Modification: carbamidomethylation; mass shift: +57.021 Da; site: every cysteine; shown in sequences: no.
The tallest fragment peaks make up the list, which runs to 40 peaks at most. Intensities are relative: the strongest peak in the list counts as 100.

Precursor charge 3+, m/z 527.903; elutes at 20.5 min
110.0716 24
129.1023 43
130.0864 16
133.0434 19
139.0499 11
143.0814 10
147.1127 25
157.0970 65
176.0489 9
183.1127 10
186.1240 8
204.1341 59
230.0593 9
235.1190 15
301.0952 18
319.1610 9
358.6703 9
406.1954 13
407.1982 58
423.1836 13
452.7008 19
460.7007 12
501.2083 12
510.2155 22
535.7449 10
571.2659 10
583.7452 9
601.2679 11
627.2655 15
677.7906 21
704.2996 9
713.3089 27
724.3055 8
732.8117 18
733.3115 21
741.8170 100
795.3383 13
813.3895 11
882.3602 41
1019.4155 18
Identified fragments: 110.07 [Imm-H], 129.10 [a2], 130.09 [y1-NH3], 133.04 [Imm-C(cam)], 147.11 [y1], 157.10 [b2], 186.12 [y2-H2O], 204.13 [y2], 319.16 [y3], 406.20 [y4], 501.21 [y9-H2O^2], 510.22 [y9^2], 583.75 [y10^2], 627.27 [y11^2], 677.79 [y12^2], 704.30 [y13-H2O^2], 713.31 [y13^2], 732.81 [y14-H2O^2], 733.31 [y14-NH3^2], 741.82 [y14^2], 795.34 [y7], 882.36 [y8], 1019.42 [y9]
Possible sequences:
1. VGATSFHSTCQSN(+0.98)GK 99%
Chemical formula: C64H100N20O25S | Theoretical neutral mass: 1580.6889 Da | Intensity explained: 71% | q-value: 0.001 | Observed mass: 1580.687 Da

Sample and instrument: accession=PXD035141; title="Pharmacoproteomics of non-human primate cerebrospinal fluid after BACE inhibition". Taxonomy: Macaca mulatta. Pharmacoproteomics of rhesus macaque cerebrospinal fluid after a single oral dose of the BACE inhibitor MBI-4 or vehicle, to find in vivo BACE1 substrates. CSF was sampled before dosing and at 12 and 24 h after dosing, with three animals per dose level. Experimental condition: material: cerebrospinal fluid. For digestion, trypsin was used. Measured on Q Exactive (HCD).